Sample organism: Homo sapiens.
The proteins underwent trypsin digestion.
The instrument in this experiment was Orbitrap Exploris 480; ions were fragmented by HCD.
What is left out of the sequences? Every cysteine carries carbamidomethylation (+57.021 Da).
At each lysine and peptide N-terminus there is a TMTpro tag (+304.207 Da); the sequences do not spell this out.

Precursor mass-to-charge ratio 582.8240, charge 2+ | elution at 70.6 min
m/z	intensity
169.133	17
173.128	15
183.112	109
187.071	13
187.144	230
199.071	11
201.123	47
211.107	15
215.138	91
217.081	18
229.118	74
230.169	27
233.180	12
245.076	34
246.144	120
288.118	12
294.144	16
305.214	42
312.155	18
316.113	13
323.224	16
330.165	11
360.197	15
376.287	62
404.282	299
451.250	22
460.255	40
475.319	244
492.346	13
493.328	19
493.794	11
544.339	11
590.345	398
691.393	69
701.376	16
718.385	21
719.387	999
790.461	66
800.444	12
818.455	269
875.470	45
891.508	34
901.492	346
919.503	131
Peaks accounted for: 719.387 b4, 590.345 b3, 901.492 b6-18, 404.282 b1, 818.455 b5, 475.319 b2, 187.144 TL-28 internal, 919.503 b6, 246.144 y2, 183.112 VT-18 internal, 215.138 TL internal, 229.118 y2-17, 691.393 a4, 790.461 a5, 376.287 a1, 201.123 VT internal, 305.214 intact tag, 891.508 a6, 245.076 N(deam)E internal, 217.081 N(deam)E-28 internal, 701.376 b4-18, 173.128 VT-28 internal, 316.113 AN(deam)E internal, 187.071 AN(deam) internal, 800.444 b5-18, 330.165 y3-17
Likeliest peptide: VAN(deam)EVTLN
Match confidence: 99%
Alternatives: none
Mods: deamidation on N3
Calculated monoisotopic mass: 1163.6359 Da
Mass error: -2.1 ppm
Matched intensity: 92%
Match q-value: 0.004
Organism: Homo sapiens